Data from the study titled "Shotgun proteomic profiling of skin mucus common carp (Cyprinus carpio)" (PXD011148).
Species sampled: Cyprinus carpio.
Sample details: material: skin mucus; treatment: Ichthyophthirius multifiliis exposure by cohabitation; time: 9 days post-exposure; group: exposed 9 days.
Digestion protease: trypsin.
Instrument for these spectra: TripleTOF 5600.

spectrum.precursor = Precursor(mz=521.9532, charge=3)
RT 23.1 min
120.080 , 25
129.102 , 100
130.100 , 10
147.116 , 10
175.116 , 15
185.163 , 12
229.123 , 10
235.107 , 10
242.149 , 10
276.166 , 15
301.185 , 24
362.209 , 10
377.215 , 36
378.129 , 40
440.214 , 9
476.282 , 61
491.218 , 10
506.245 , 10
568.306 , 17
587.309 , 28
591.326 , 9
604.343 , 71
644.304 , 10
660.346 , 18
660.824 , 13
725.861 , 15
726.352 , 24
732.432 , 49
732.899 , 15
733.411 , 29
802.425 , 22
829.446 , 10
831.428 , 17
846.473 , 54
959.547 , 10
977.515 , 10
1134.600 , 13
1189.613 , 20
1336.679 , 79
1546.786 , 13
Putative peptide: VKFDDLNKQVTTR
P(correct): 0.99
Formula: C68H114N20O22
Theoretical neutral mass: 1562.8417 Da
Bonds covered: 11 of 12
Neutral mass: 1562.838 Da
Residues whose order the peaks leave open: none
Fragment matches:
120.080 , 25 immonium F
129.102 , 100 ?
130.100 , 10 ?
147.116 , 10 ?
175.116 , 15 y1
185.163 , 12 ?
229.123 , 10 ?
235.107 , 10 ?
242.149 , 10 ?
276.166 , 15 y2
301.185 , 24 ?
362.209 , 10 ?
377.215 , 36 y3
378.129 , 40 FDD internal
440.214 , 9 ?
476.282 , 61 y4
491.218 , 10 ?
506.245 , 10 ?
568.306 , 17 ?
587.309 , 28 y5-NH3
591.326 , 9 ?
604.343 , 71 y5
644.304 , 10 ?
660.346 , 18 y11-NH3^2+
660.824 , 13 ?
725.861 , 15 ?
726.352 , 24 ?
732.432 , 49 y6
732.899 , 15 y12^2+
733.411 , 29 ?
802.425 , 22 ?
829.446 , 10 y7-NH3
831.428 , 17 ?
846.473 , 54 y7
959.547 , 10 y8
977.515 , 10 ?
1134.600 , 13 ?
1189.613 , 20 y10
1336.679 , 79 y11
1546.786 , 13 ?